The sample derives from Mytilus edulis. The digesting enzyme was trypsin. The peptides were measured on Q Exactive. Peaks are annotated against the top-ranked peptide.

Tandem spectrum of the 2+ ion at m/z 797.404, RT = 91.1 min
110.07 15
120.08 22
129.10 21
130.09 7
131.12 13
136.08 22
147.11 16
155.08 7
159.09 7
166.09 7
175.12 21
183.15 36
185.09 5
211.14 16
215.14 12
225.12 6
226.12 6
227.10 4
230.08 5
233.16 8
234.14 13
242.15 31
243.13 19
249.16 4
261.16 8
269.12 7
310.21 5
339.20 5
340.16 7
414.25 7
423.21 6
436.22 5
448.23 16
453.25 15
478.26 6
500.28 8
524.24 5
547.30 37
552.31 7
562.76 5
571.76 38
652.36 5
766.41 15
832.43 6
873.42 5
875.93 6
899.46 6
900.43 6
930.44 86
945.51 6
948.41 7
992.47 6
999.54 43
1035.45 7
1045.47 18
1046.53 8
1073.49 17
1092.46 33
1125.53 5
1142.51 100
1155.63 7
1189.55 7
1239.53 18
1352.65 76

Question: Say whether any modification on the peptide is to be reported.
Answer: No, nothing to report.

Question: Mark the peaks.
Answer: y1 (175.12) | y3 (448.23) | y4 (547.30) | y7 (873.42) | y8 (930.44) | y9 (1045.47) | y10 (1142.51) | y10(2+) (571.76) | y12 (1352.65) | b2 (242.15) | b3 (339.20) | b2-NH3 (225.12) | int GP (155.08) | int PL-CO (183.15) | int PL (211.14) | int QP (226.12) | int ND (230.08) | int GPN (269.12) | immonium W (159.09)

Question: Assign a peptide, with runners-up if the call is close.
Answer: IQPLPDGPNDVSWR, confident, 99%

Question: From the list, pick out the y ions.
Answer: y1, y3, y4, y7, y8, y9, y10 and y12.

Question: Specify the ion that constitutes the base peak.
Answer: m/z 1142.51 is assigned as y10, that is, the last 10 residues (PDGPNDVSWR), charge 1+.

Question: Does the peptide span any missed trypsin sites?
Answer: The peptide contains none.